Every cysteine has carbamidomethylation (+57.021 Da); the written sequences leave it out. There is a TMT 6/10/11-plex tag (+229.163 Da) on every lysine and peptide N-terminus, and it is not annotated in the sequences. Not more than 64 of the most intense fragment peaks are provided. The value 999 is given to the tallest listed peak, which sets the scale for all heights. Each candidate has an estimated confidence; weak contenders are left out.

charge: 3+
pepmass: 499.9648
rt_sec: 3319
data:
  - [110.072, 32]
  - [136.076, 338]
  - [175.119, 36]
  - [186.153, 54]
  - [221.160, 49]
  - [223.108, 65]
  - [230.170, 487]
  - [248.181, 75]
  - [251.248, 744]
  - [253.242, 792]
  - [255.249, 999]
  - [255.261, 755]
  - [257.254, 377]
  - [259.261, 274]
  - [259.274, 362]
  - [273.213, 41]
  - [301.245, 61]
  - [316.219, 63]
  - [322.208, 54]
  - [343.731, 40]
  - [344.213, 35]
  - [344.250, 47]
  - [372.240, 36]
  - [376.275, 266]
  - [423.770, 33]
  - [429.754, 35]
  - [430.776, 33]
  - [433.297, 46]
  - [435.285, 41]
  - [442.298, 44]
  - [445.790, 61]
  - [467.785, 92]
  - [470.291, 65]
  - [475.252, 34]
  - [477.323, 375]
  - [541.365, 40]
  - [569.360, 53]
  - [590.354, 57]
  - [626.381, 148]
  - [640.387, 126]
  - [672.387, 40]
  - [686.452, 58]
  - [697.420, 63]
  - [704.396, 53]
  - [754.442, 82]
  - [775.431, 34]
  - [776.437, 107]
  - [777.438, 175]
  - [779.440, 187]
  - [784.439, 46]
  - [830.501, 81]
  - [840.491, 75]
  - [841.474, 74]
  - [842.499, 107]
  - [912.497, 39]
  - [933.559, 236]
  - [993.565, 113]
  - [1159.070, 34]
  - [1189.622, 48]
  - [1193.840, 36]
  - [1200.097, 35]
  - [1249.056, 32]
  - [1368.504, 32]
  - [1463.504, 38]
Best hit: RTVGAGSYTK - high, 99%
Mods: only the fixed ones; Theoretical neutral mass: 1496.8717 Da; Intensity explained: 25%; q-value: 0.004; From protein: Uncharacterized protein (MGAL_10B007170, A0A8B6D801); Location: 52-61; Neutral mass: 1496.873 Da; Residues whose order the peaks leave open: R1-V3, G6-S7
Marked peaks: y1 +K (376.275) | y2 +T (477.323) | y3 +Y (640.387) | y5 +GS (784.439) | y7 +GA (912.497) | b4(2+) (322.208) | b7(2+) +AGS (429.754) | b2-NH3 (470.291) | b3-NH3 (569.360) | b4-NH3 (626.381) | b5-NH3 (697.420) | b6-NH3 (754.442) | b7-H2O (840.491) | b7-NH3 (841.474) | imm. Y (136.076) | intact tag (230.170)

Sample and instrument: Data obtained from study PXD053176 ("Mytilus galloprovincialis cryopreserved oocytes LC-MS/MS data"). The origin of the sample is Mytilus galloprovincialis. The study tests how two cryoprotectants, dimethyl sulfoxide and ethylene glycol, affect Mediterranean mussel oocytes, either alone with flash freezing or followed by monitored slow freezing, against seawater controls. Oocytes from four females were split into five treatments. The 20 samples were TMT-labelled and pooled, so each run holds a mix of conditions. The sample: material: oocytes; multiplexed conditions: seawater control, DMSO 1.5 M, ethylene glycol 1.5 M, each cryoprotectant with flash freezing or monitored slow freezing; fraction: 6. Proteolysis: trypsin. Analysis was carried out on LTQ Orbitrap Elite.